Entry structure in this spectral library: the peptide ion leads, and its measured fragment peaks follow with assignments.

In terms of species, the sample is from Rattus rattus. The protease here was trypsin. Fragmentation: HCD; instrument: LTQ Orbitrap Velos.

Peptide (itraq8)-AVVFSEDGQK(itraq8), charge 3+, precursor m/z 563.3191
<pre>
#1 101.071[3] imm. Q
#2 102.055[8] imm. E
#3 139.087[3]
#4 141.094[6]
#5 143.101[6]
#6 145.105[6]
#7 147.110[6]
#8 172.071[3]
#9 173.056[3] internal DG
#10 189.088[8] internal SE-CO
#11 199.072[6] internal SE-H2O
#12 201.185[20]
#13 203.184[12]
#14 205.191[5]
#15 207.113[6] internal FS-CO
#16 217.084[10] internal SE
#17 219.195[12]
#18 221.195[8]
#19 223.201[3]
#20 227.066[4]
#21 235.108[4] internal FS
#22 281.185[4]
#23 283.104[5]
#24 305.209[8] whole tag
#25 332.109[4] internal SED
#26 344.165[4]
#27 348.252[5] a1+
#28 375.244[3]
#29 376.247[92] b1+
#30 445.120[3]
#31 447.320[19] a2+
#32 451.316[30] y1+
#33 474.318[3]
#34 475.315[100] b2+
#35 546.390[8] a3+
#36 574.384[50] b3+
#37 636.396[9] y3+
#38 721.452[6] b4+
#39 751.424[4] y4+
#40 790.473[4] b5-H2O+
</pre>
Probability: 0.99